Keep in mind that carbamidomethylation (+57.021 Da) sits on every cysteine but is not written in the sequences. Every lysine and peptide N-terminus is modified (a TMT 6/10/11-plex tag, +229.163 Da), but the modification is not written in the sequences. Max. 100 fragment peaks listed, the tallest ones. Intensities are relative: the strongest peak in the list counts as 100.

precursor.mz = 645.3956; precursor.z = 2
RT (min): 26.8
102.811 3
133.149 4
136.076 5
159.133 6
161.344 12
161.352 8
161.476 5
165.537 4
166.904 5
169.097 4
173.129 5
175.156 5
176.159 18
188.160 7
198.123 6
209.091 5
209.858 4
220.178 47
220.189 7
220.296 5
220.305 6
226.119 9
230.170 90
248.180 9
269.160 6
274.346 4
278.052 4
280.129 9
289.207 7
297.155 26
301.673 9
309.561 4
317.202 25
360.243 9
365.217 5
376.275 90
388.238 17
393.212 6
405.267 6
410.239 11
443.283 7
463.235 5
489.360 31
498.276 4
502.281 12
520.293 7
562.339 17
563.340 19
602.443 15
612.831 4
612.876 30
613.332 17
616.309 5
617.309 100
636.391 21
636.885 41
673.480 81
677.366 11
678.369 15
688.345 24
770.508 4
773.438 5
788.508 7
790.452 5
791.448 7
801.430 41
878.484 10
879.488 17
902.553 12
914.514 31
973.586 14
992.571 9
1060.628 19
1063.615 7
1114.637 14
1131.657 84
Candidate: SANDALIK (very strong, 99%)
Monoisotopic mass: 1288.7756 Da | Intensity explained: 53% | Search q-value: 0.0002 | From protein: Methyl-accepting chemotaxis protein (E8L03_11560, A0ABX6NH34) | Location: 453-460 | Organism: Oceanidesulfovibrio marinus | Measured neutral mass: 1288.777 Da | Stretches of unproven order: none
Labelled peaks:
376.275 y1
489.360 y2
602.443 y3
673.480 y4
788.508 y5
902.553 y6
973.586 y7
317.202 b1
388.238 b2
502.281 b3
617.309 b4
688.345 b5
801.430 b6
914.514 b7
289.207 a1
360.243 a2
773.438 a6
636.391 prec-18(2+)
636.885 prec-17(2+)
230.170 intact tag

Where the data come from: Sample organism: Oceanidesulfovibrio marinus. Proteolysis: trypsin. The mass spectrometer used was Q Exactive Plus, with HCD as the fragmentation method.